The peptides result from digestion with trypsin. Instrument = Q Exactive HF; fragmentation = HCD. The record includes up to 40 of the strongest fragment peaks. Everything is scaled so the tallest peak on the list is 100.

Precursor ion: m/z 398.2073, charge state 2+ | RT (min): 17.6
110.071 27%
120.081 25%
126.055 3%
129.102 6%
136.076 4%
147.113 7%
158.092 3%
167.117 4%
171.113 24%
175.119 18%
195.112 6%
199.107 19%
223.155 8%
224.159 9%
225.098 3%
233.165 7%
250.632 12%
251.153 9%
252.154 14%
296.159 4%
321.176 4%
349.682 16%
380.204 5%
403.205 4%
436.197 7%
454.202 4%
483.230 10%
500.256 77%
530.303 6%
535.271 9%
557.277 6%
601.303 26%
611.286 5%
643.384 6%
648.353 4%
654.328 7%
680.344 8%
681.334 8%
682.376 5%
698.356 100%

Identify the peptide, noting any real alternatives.
PPTPNNR
Match confidence: 0.99
Also possible: nothing close

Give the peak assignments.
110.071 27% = n/a
120.081 25% = n/a
126.055 3% = n/a
129.102 6% = n/a
136.076 4% = n/a
147.113 7% = n/a
158.092 3% = y1-NH3
167.117 4% = a2
171.113 24% = int(PT-CO)
175.119 18% = y1
195.112 6% = b2
199.107 19% = int(PT)
223.155 8% = n/a
224.159 9% = n/a
225.098 3% = n/a
233.165 7% = n/a
250.632 12% = y4++
251.153 9% = n/a
252.154 14% = n/a
296.159 4% = b3
321.176 4% = n/a
349.682 16% = y6++
380.204 5% = n/a
403.205 4% = y3
436.197 7% = n/a
454.202 4% = n/a
483.230 10% = y4-NH3
500.256 77% = y4
530.303 6% = n/a
535.271 9% = n/a
557.277 6% = n/a
601.303 26% = y5
611.286 5% = n/a
643.384 6% = n/a
648.353 4% = n/a
654.328 7% = n/a
680.344 8% = y6-H2O
681.334 8% = y6-NH3
682.376 5% = n/a
698.356 100% = y6

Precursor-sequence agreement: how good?
Taking 398.2090 as the calculated m/z, the error equals -4.3 ppm.